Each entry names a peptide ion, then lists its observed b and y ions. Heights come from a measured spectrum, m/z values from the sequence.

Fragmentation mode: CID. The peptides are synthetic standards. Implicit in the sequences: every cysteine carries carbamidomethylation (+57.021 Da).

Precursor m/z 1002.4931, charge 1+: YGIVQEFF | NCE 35
- 313.155 2 y2+
- 334.176 3 b3+
- 433.245 6 b4+
- 442.197 2 y3+
- 561.303 17 b5+
- 570.256 18 y4+
- 669.324 8 y5+
- 690.346 45 b6+
- 782.408 2 y6+
- 837.414 100 b7+

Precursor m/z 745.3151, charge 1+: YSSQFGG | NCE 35
- 251.103 7 b2+
- 280.129 6 y3+
- 408.188 6 y4+
- 466.193 33 b4+
- 495.220 20 y5+
- 582.252 4 y6+
- 613.262 100 b5+
- 670.283 28 b6+

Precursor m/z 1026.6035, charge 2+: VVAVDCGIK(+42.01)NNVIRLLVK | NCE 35
- 359.265 7 y3+
- 369.250 21 b4+
- 472.349 12 y4+
- 484.277 6 b5+
- 534.848 4 y9++
- 606.806 16 b11++
- 619.901 6 y10++
- 628.450 27 y5+
- 644.307 2 b6+
- 656.340 13 b12++
- 701.329 2 b7+
- 704.954 6 y12++
- 712.882 9 b13++
- 741.535 39 y6+
- 784.969 100 y13++
- 790.932 45 b14++
- 814.413 11 b8+
- 840.603 27 y7+
- 842.482 31 y14++
- 847.475 20 b15++
- 892.017 45 y15++
- 927.535 46 y16++
- 953.551 33 b17++
- 954.646 18 y8+
- 977.069 10 y17++
- 984.518 27 b9+
- 1068.689 17 y9+
- 1098.561 10 b10+
- 1212.604 23 b11+
- 1238.794 31 y10+
- 1311.673 19 b12+
- 1351.878 5 y11+
- 1408.900 26 y12+
- 1424.757 18 b13+
- 1568.931 11 y13+
- 1580.858 12 b14+
- 1683.957 21 y14+
- 1693.942 12 b15+
- 1783.026 3 y15+
- 1807.026 26 b16+
- 1906.094 9 b17+

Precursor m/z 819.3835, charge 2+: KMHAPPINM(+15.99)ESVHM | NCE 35
- 287.117 9 y2+
- 397.202 5 b3+
- 468.239 36 b4+
- 473.218 4 y4+
- 565.292 2 b5+
- 585.768 7 y10++
- 621.286 4 y11++
- 662.344 2 b6+
- 676.328 4 b12++
- 689.816 16 y12++
- 744.858 60 b13++
- 749.296 4 y6+
- 755.336 27 y13++
- 775.428 11 b7+
- 863.339 7 y7+
- 889.471 2 b8+
- 1073.475 7 y9+
- 1165.549 4 b10+
- 1170.528 100 y10+
- 1241.565 15 y11+
- 1252.581 4 b11+
- 1351.650 15 b12+

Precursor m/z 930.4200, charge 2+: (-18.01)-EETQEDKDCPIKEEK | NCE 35
- 276.155 4 y2+
- 342.130 11 b3+
- 405.198 14 y3+
- 452.234 15 y7++
- 470.188 11 b4+
- 533.293 22 y4+
- 559.209 1 b9++
- 573.795 12 y9++
- 599.231 21 b5+
- 607.735 1 b10++
- 631.308 16 y10++
- 646.377 4 y5+
- 664.277 3 b11++
- 695.830 13 y11++
- 714.258 11 b6+
- 728.325 3 b12++
- 743.430 44 y6+
- 759.859 13 y12++
- 792.846 28 b13++
- 810.383 39 y13++
- 842.353 4 b7+
- 857.367 53 b14++
- 903.460 100 y7+
- 957.380 99 b8+
- 1018.487 36 y8+
- 1117.410 27 b9+
- 1146.582 55 y9+
- 1214.463 1 b10+
- 1261.609 27 y10+
- 1327.547 24 b11+
- 1390.652 7 y11+
- 1455.642 28 b12+
- 1584.685 13 b13+
- 1713.727 2 b14+

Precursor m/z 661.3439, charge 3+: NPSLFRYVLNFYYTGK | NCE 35
- 204.134 2 y2+
- 212.103 6 b2+
- 234.626 3 y4++
- 299.135 1 b3+
- 305.182 4 y3+
- 358.198 4 b6++
- 389.692 3 y6++
- 412.219 2 b4+
- 439.730 14 b7++
- 446.714 7 y7++
- 468.245 18 y4+
- 489.264 19 b8++
- 503.256 12 y8++
- 545.806 23 b9++
- 552.790 1 y9++
- 559.287 2 b5+
- 602.827 21 b10++
- 631.309 34 y5+
- 634.322 10 y10++
- 676.362 13 b11++
- 712.372 13 y11++
- 715.389 4 b6+
- 757.893 4 b12++
- 778.377 29 y6+
- 785.906 90 y12++
- 839.425 4 b13++
- 842.448 100 y13++
- 878.452 12 b7+
- 885.964 58 y14++
- 889.949 4 b14++
- 892.420 48 y7+
- 918.459 3 b15++
- 934.491 8 y15++
- 977.520 12 b8+
- 1005.504 33 y8+
- 1090.604 4 b9+
- 1104.572 2 y9+
- 1204.647 2 b10+
- 1267.636 1 y10+

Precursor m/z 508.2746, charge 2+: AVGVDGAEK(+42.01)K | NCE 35
- 171.113 11 b2+
- 228.134 12 b3+
- 317.218 7 y2+
- 327.203 23 b4+
- 345.177 4 y6++
- 394.711 3 y7++
- 423.222 53 y8++
- 442.230 7 b5+
- 446.261 3 y3+
- 472.756 7 y9++
- 499.251 40 b6+
- 517.298 3 y4+
- 570.288 2 b7+
- 574.320 10 y5+
- 689.346 100 y6+
- 699.331 3 b8+
- 788.415 7 y7+
- 845.436 57 y8+
- 869.436 4 b9+

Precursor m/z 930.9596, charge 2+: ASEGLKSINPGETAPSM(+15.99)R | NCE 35
- 458.225 14 b5+
- 499.269 7 b10++
- 506.239 29 y4+
- 527.780 4 b11++
- 577.276 7 y5+
- 586.320 14 b6+
- 638.304 7 y12++
- 673.352 21 b7+
- 678.324 21 y6+
- 702.351 14 y13++
- 726.870 14 b15++
- 758.893 18 y14++
- 770.386 4 b16++
- 786.436 25 b8+
- 787.404 36 y15++
- 807.367 7 y7+
- 864.388 11 y8+
- 895.441 18 y17++
- 900.479 100 b9+
- 961.441 96 y9+
- 997.531 4 b10+
- 1075.484 68 y10+
- 1183.595 14 b12+
- 1188.568 18 y11+
- 1275.600 64 y12+
- 1284.643 7 b13+
- 1355.680 25 b14+
- 1403.695 11 y13+

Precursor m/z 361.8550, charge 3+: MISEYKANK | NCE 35
- 245.132 10 b2+
- 312.179 25 y5++
- 332.164 2 b3+
- 420.217 100 y7++
- 461.206 3 b4+
- 469.226 2 b8++
- 476.759 89 y8++
- 623.351 2 y5+

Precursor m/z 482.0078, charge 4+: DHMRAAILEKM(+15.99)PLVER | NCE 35
- 175.119 16 y1+
- 180.750 2 b4+++
- 202.119 5 y3++
- 228.108 4 b6+++
- 253.093 18 b2+
- 270.621 4 b4++
- 303.497 4 b8+++
- 304.162 9 y2+
- 306.140 4 b5++
- 307.187 25 y5++
- 339.851 2 y8+++
- 341.658 12 b6++
- 346.511 2 b9+++
- 377.546 5 y9+++
- 380.705 32 y6++
- 384.134 9 b3+
- 389.210 12 b10+++
- 398.200 14 b7++
- 403.230 36 y3+
- 415.241 16 y10+++
- 438.222 43 b11+++
- 438.920 12 y11+++
- 444.752 9 y7++
- 454.742 29 b8++
- 462.599 71 y12+++
- 470.572 55 b12+++
- 508.267 14 b13+++
- 509.273 11 y8++
- 514.633 7 y13+++
- 516.314 16 y4+
- 519.263 29 b9++
- 540.235 12 b4+
- 541.290 9 b14+++
- 558.313 100 y14+++
- 565.816 38 y9++
- 583.311 43 b10++
- 584.304 18 b15+++
- 603.999 7 y15+++
- 611.272 5 b5+
- 613.367 93 y5+
- 622.358 12 y10++
- 656.829 9 b11++
- 657.876 7 y11++
- 682.309 12 b6+
- 693.395 5 y12++
- 705.355 4 b12++
- 760.402 5 y6+
- 761.897 5 b13++
- 795.393 9 b7+
- 908.477 7 b8+
- 1037.520 12 b9+

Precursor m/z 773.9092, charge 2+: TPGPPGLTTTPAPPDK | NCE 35
- 262.140 1 y2+
- 353.182 2 b4+
- 359.193 6 y3+
- 456.245 59 y4+
- 507.256 1 b6+
- 527.282 2 y5+
- 597.822 12 y12++
- 620.340 5 b7+
- 624.335 29 y6+
- 646.348 87 y13++
- 674.859 100 y14++
- 721.388 3 b8+
- 723.385 35 y15++
- 725.383 13 y7+
- 822.436 2 b9+
- 826.430 15 y8+
- 923.483 6 b10+
- 927.478 38 y9+
- 1040.562 9 y10+
- 1091.573 34 b12+
- 1097.584 12 y11+
- 1188.626 1 b13+
- 1194.636 50 y12+
- 1291.689 5 y13+
- 1348.711 15 y14+
- 1400.706 5 b15+

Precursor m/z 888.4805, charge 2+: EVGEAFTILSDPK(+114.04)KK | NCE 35
- 275.208 2 y2+
- 286.140 3 b3+
- 415.182 4 b4+
- 465.274 3 y7++
- 486.219 8 b5+
- 517.346 5 y3+
- 521.816 2 y8++
- 572.340 6 y9++
- 614.398 100 y4+
- 633.288 7 b6+
- 645.874 7 y10++
- 681.393 14 y11++
- 729.425 12 y5+
- 734.336 7 b7+
- 745.914 7 y12++
- 751.380 4 b13++
- 774.425 22 y13++
- 815.428 8 b14++
- 816.457 35 y6+
- 823.959 22 y14++
- 847.420 16 b8+
- 929.541 36 y7+
- 960.504 7 b9+
- 1042.625 21 y8+
- 1047.536 2 b10+
- 1143.673 25 y9+
- 1162.563 13 b11+
- 1259.615 1 b12+
- 1290.742 16 y10+
- 1361.779 6 y11+
- 1501.753 2 b13+
- 1547.843 2 y13+
- 1629.848 5 b14+